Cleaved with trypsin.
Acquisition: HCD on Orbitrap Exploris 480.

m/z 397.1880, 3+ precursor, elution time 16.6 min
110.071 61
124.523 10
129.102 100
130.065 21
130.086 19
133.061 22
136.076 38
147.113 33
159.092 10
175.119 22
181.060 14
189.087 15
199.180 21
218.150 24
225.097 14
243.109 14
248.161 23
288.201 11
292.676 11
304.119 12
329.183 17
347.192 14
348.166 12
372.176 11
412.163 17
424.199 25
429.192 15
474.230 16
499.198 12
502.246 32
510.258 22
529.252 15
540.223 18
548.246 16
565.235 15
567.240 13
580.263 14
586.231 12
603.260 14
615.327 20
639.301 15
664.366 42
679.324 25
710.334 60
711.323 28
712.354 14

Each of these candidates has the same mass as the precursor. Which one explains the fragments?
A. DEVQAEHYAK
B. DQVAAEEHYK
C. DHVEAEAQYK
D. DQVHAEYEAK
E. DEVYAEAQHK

D, that is, DQVHAEYEAK.

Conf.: very high, 99%
Ion assignments: 110.071 Imm-H, 129.102 y1-H2O, 130.086 y1-NH3, 136.076 Imm-Y, 147.113 y1, 218.150 y2, 329.183 y3-H2O, 347.192 y3, 424.199 y7^2, 510.258 y4, 529.252 y9-NH3^2, 639.301 y5, 710.334 y6